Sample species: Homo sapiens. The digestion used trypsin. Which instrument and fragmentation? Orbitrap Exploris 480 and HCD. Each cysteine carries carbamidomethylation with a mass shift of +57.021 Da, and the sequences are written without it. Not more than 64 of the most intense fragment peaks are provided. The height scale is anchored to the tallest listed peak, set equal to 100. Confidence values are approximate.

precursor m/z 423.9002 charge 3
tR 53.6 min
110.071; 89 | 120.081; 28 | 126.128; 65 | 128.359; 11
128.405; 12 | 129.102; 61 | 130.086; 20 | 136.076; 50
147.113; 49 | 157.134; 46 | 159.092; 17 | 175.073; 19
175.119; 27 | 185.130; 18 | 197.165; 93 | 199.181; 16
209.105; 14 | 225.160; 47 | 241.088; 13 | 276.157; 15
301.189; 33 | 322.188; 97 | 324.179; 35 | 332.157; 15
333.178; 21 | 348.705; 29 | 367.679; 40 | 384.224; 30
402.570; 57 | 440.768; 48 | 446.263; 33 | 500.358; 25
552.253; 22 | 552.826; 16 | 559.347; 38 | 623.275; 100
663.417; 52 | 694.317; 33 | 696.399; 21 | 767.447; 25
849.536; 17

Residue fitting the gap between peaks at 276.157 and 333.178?
Gap 57.021: glycine (G), residue mass 57.021.

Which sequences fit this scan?
M(+15.99)ELLAHLLGEK (confidence 99%)

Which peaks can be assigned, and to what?
ion	m/z
internal LAH	322.188
immonium H	110.071
y1-H2O	129.102
parent-CH4SO^3+	402.570
y1	147.113
y8^2+	440.768
y5	559.347
y4	446.263
y7^2+	384.224
y6^2+	348.705
y7	767.447
y6	696.399
y3	333.178
y1-NH3	130.086
y10-H2O^2+	552.826
y2	276.157